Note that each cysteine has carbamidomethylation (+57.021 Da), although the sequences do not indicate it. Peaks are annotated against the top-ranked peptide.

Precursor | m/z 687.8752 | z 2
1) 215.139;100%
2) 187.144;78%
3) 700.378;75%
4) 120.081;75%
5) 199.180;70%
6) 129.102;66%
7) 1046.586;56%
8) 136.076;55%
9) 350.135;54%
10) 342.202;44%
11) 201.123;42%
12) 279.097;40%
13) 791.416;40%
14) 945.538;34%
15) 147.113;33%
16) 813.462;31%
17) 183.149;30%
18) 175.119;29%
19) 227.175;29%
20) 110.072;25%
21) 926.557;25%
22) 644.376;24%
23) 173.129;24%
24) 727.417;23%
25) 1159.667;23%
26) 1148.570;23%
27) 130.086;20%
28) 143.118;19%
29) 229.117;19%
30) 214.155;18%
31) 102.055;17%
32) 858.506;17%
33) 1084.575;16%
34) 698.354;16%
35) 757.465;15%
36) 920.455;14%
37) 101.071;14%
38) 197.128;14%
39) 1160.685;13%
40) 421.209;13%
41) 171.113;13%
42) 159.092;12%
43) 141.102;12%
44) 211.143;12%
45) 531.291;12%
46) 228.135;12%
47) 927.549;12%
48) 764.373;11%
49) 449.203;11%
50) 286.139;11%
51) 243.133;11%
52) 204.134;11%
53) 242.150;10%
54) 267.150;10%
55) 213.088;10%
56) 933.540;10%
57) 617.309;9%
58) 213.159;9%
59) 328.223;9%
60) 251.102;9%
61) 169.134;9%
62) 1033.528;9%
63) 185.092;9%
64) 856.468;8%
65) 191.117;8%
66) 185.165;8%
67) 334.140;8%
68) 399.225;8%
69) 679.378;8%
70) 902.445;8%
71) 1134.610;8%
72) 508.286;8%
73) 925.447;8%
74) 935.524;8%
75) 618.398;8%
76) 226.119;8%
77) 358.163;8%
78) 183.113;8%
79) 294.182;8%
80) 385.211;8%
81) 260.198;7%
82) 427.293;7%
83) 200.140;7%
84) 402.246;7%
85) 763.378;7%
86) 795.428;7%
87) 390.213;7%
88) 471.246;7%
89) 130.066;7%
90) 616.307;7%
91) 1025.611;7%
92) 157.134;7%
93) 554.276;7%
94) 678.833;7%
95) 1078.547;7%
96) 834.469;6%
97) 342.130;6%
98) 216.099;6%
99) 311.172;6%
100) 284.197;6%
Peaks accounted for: 147.113 = y1, 390.213 = y3, 700.378 = y7, 813.462 = y8, 1025.611 = y10, 279.097 = b2, 350.135 = b3, 449.203 = b4, 129.102 = y1-H2O, 130.086 = y1-NH3, 251.102 = a2, 421.209 = a4, 284.197 = int(AVI), 286.139 = int(DAV), 311.172 = int(PGGV), 399.225 = int(DAVI), 554.276 = int(PGGVGW), 136.076 = Y immonium, 159.092 = W immonium
Putative peptide: YDAVILPGGVGWK, 99%
PTMs: none
Elemental formula: C66H99N15O17
Calculated mass: 1373.7343 Da
Error: +1.1 ppm
Explained intensity: 25%
Bonds covered: 7 of 12
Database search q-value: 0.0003
Species: Nasonia vitripennis
Observed mass: 1373.736 Da
Residues whose order the peaks leave open: Y1-D2, P7-V10, G11-W12
Probable co-eluting peptide: LLDIEPM[Oxidation]MGVLK (2+, m/z 687.87): 227.175 = b2, 260.198 = y2, 342.202 = b3, 791.416 = y7, 920.455 = y8, 1148.570 = y10

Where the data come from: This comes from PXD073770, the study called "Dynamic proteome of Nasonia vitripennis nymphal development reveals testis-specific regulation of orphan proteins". The specimen is from Nasonia vitripennis. Cleavage enzyme: trypsin. Mass spectrometer used: Q Exactive HF.